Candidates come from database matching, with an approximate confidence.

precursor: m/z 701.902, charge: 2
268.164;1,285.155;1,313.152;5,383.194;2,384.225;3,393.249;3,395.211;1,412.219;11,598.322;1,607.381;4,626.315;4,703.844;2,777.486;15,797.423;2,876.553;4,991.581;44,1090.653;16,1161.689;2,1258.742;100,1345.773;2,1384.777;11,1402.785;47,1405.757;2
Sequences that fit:
- GSPAVDVAVK[hydroxyisobutyryl]VFK | 0.90
Modifications: hydroxyisobutyrylation on K10 | Cleavages seen: 9 of 12 | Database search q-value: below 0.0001 | From protein: Transthyretin (Ttr, P07309) | Residues: 42-54
Assigned peaks: 393.249 y3+, 607.381 y4+, 777.486 y6+, 876.553 y7+, 991.581 y8+, 1090.653 y9+, 1161.689 y10+, 1258.742 y11+, 1345.773 y12+, 313.152 b4+, 412.219 b5+, 626.315 b7+, 285.155 a4+, 384.225 a5+, 598.322 a7+, 1402.785 parent+, 268.164 internal-PAV, 383.194 internal-PAVD

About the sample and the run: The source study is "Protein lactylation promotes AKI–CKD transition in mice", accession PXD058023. The sample was obtained from Mus musculus. Experimental condition: material: kidney. The digest was prepared with trypsin. These spectra were measured on timsTOF Pro. Where isotope peaks gave a fragment's charge, it was converted to its singly charged m/z.